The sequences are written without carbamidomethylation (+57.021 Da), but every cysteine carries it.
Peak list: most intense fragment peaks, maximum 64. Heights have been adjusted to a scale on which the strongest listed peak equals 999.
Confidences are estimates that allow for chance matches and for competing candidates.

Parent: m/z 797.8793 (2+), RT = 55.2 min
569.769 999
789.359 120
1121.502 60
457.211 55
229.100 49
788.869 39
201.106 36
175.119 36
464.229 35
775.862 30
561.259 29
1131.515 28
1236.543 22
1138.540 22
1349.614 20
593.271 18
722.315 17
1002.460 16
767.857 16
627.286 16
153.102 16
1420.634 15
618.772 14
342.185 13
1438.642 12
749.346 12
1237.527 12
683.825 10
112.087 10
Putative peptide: PMLDPYREEMTGR (very likely, 90%)
PTMs: none | Precursor error: +10.1 ppm | Cleavages seen: 8 of 12 | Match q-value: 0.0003 | Taxon: Homo sapiens | Termini: one end was not made by the enzyme
Identified fragments:
112.087: immonium R-NH3
175.119: y1
201.106: a2
229.100: b2
342.185: b3
457.211: b4
464.229: y4
561.259: y9-NH3++
569.769: y9++
593.271: y5
618.772: y10-NH3++
627.286: y10++
683.825: y11++
722.315: y6
749.346: y12++
788.869: parent-H2O++
789.359: parent-NH3++
1121.502: y9-NH3
1131.515: b9
1138.540: y9
1236.543: y10-NH3
1349.614: y11-NH3
1420.634: b12

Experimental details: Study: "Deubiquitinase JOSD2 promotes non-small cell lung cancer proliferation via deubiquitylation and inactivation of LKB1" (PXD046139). The sample under study is from Homo sapiens. Recorded for this sample: material: cell lysate affinity pull-down. The proteins were cleaved with trypsin. Fragmentation was carried out by HCD, with Q Exactive Plus as the instrument.